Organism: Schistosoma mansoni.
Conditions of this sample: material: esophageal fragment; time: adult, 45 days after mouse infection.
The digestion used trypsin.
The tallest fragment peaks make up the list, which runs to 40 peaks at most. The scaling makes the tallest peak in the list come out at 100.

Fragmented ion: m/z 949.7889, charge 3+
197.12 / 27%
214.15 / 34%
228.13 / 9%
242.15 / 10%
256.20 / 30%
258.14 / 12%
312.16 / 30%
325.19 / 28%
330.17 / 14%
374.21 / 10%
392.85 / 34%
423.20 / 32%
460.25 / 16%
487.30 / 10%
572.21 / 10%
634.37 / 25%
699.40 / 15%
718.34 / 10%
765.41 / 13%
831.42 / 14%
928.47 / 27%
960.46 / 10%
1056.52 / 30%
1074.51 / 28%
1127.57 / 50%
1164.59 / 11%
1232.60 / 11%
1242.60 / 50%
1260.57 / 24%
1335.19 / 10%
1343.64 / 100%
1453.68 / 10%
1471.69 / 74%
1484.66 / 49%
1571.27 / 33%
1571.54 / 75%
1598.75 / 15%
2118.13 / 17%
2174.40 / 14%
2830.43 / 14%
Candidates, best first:
- QLDNNNNPNIIISHWNELEEGQQK: fairly high, 90%
Elemental formula: C121H187N37O43
Share of listed intensity explained: 27%
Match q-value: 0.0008
Residues the ladder does not order: Q1-L2, D3-I12, S13-H14, G21-K24
Fragment assignments:
a2: 214.15
b2: 242.15
y2-17: 258.14
PNI internal: 325.19
y4: 460.25
y6: 718.34
y7: 831.42
y8: 960.46
b18-18^2: 1056.52
y9: 1074.51
b11-18: 1232.60
y10: 1260.57
y12: 1484.66
Looks chimeric with: VTEVQTDAQYMFLAQR, 2+, precursor 950.47. Ions: b3 330.17, y3 374.21, y4 487.30, y5 634.37, y6 765.41, y7 928.47, y9 1127.57, y10 1242.60, y11 1343.64